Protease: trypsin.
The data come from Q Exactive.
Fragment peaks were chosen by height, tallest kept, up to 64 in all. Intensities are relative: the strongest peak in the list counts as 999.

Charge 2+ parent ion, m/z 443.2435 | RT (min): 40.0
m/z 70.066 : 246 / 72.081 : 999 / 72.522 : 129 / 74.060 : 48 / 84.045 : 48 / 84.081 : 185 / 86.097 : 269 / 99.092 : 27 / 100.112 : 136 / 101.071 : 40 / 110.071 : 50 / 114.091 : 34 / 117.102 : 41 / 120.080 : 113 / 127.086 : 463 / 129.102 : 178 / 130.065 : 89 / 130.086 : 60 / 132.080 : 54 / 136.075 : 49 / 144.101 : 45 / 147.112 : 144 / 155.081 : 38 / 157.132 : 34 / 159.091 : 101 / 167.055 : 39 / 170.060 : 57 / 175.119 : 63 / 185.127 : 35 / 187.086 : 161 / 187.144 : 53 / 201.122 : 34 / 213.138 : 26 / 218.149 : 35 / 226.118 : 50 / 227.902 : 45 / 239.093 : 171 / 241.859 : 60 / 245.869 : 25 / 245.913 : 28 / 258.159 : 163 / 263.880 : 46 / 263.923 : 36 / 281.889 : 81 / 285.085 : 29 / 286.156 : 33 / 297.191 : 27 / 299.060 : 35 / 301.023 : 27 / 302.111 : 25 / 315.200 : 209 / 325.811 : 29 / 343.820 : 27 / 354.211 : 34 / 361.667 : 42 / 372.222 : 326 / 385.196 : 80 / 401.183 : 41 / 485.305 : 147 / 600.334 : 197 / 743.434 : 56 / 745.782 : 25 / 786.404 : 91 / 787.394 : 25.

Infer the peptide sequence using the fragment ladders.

The precursor has m/z 443.2435 and charge 2+, which gives a neutral mass of 884.472 Da.

From a start of water plus a proton (19.018), the y ions read from the C-terminal end:
y1 147.112: +128.094 = K
y2 218.149: +71.037 = A
y3 315.200: +97.051 = P
y4 372.222: +57.022 = G
y5 485.305: +113.083 = L/I
y6 600.334: +115.029 = D
y7 786.404: +186.070 = W
Taking the last y ion from MH+ leaves 99.08 = V

b ladder from the N-terminus, baseline proton = 1.007:
b2 286.156: +285.149 = a gap that could be E + R, or V + W
b3 401.183: +115.027 = D

Match = VWDIGPAK, mass (calc.) = 884.476 Da. Telling L from I takes more than these masses.

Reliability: 99%
Ions assigned:
* 72.081 = Imm-V
* 127.086 = int(GP-CO)
* 372.222 = y4
* 86.097 = Imm-L/I
* 70.066 = Imm-P
* 315.200 = y3
* 600.334 = y6
* 84.081 = Imm-K-NH3
* 129.102 = y1-H2O
* 258.159 = a2
* 485.305 = y5
* 147.112 = y1
* 159.091 = Imm-W
* 786.404 = y7
* 385.196 = y7-NH3++
* 130.086 = y1-NH3
* 226.118 = int(GPA)
* 401.183 = b3
* 155.081 = int(GP)
* 218.149 = y2
* 354.211 = y4-H2O
* 201.122 = y2-NH3
* 286.156 = b2
* 297.191 = y3-H2O
* 302.111 = int(WD)